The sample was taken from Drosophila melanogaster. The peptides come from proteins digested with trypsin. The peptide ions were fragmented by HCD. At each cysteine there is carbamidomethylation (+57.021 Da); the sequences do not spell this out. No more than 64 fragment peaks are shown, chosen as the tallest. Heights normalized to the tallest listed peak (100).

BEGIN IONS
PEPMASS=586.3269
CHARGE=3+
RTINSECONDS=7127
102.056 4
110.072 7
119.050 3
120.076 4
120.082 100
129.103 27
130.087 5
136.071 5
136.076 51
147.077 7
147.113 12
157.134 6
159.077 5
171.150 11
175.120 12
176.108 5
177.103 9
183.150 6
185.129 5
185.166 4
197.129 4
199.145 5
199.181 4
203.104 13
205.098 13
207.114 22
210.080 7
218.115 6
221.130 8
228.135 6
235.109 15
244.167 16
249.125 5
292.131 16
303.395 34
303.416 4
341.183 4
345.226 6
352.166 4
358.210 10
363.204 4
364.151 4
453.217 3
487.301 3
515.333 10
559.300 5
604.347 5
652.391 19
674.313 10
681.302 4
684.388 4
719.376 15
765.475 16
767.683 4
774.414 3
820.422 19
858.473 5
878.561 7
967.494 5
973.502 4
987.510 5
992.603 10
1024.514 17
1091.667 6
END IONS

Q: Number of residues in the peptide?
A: Number of residues: 17.

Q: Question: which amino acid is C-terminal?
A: Arginine (R)

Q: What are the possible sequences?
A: YAGVAGM[+15.9949]VNILHGIGLR
Posterior probability: 99%

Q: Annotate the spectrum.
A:
- Imm-H, 110.07
- Imm-Y, 136.08
- y1, 175.12
- a2, 207.11
- int(AGV), 228.14
- b2, 235.11
- b3, 292.13
- y3, 345.23
- y5, 515.33
- y6, 652.39
- y7, 765.48
- y8, 878.56
- y9, 992.60
- y10, 1091.67

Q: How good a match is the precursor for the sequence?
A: The calculated m/z equals 586.3224; accordingly, the error equals +7.7 ppm.

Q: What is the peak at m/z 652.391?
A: It is y6 at m/z 652.391: the last 6 residues (HGIGLR), charge 1+.

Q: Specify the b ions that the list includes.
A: b2 and b3.

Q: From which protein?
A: Alpha-aminoadipic semialdehyde synthase, mitochondrial (BEST:CK02318, Q6NP53), residues 187 to 203; number of other genes with the same peptide: 1.